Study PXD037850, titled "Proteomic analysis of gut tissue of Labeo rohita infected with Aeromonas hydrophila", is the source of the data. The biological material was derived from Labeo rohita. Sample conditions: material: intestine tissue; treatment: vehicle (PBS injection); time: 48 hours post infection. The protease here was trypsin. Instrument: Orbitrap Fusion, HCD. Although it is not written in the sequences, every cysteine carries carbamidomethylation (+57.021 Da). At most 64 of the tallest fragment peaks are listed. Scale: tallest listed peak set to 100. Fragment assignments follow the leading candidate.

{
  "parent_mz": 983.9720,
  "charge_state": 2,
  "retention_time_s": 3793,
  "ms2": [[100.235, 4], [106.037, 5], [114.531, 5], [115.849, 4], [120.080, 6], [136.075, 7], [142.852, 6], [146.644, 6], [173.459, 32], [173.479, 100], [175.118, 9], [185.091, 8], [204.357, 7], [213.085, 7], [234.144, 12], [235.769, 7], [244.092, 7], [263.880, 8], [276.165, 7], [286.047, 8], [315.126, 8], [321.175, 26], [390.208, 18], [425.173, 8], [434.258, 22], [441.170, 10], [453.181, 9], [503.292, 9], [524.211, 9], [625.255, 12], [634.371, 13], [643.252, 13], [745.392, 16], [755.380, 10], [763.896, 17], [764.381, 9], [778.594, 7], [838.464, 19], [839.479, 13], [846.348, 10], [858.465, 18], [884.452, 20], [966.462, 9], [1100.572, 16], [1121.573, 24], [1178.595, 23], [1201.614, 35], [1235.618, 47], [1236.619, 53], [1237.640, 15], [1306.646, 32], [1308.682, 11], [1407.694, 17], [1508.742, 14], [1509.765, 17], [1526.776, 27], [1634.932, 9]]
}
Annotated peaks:
| m/z | ion |
|---|---|
| 234.144 | y2 +SK |
| 321.175 | y3 +S |
| 434.258 | y4 +L |
| 634.371 | y6 +TV |
| 838.464 | y8 +GF |
| 1121.573 | y11 +PAD |
| 1178.595 | y12 +G |
| 1235.618 | y13 +G |
| 1306.646 | y14 +A |
| 1407.694 | y15 +T |
| 1508.742 | y16 +T |
| 315.126 | b4 |
| 846.348 | b11 |
| 441.170 | b6-H2O |
| 643.252 | b8-H2O |
| 244.092 | int GAD |
| 120.080 | imm F |
| 1236.619 | y13 iso1 |
Likeliest peptide: AGADGSTTAGGPADGFTVLSSK (0.99)
Mods: none
Elemental formula: C82H131N23O33
Calculated monoisotopic mass: 1965.9280 Da
Precursor error: +0.8 ppm
Backbone bonds with an ion: 12 of 21